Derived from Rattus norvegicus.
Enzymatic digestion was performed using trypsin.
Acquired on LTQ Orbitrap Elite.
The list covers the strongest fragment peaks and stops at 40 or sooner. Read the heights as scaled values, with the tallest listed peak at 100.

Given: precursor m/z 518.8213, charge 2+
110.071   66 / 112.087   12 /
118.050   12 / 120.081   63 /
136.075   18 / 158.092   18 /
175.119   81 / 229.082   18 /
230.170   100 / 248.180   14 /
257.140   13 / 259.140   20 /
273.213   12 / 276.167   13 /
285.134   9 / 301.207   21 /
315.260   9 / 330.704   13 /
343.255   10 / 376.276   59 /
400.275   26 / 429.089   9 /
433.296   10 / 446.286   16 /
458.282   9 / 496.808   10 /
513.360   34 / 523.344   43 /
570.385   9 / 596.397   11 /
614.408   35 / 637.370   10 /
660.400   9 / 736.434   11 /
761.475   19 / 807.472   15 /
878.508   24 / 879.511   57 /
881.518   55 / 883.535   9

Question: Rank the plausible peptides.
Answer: (+229.16)-AVLTFTR
Confidence: 0.99

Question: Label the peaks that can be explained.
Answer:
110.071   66 [?] / 112.087   12 [Imm-R-NH3] /
118.050   12 [?] / 120.081   63 [Imm-F] /
136.075   18 [?] / 158.092   18 [y1-NH3] /
175.119   81 [y1] / 229.082   18 [?] /
230.170   100 [intact tag] / 248.180   14 [?] /
257.140   13 [?] / 259.140   20 [y2-NH3] /
273.213   12 [a1] / 276.167   13 [y2] /
285.134   9 [?] / 301.207   21 [b1] /
315.260   9 [?] / 330.704   13 [?] /
343.255   10 [?] / 376.276   59 [?] /
400.275   26 [b2] / 429.089   9 [?] /
433.296   10 [?] / 446.286   16 [?] /
458.282   9 [?] / 496.808   10 [?] /
513.360   34 [b3] / 523.344   43 [?] /
570.385   9 [?] / 596.397   11 [b4-H2O] /
614.408   35 [b4] / 637.370   10 [y5] /
660.400   9 [?] / 736.434   11 [y6] /
761.475   19 [b5] / 807.472   15 [?] /
878.508   24 [?] / 879.511   57 [?] /
881.518   55 [?] / 883.535   9 [?]

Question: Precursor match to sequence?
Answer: From the calculated m/z, 518.8213, an error of +0.1 ppm follows.

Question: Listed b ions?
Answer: b1, b2, b3, b4 and b5.

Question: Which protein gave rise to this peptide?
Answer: Cationic amino acid transporter 2 (Slc7a2, B5D5N9), residues 6 to 12; the same sequence is also encoded elsewhere (other genes: 1).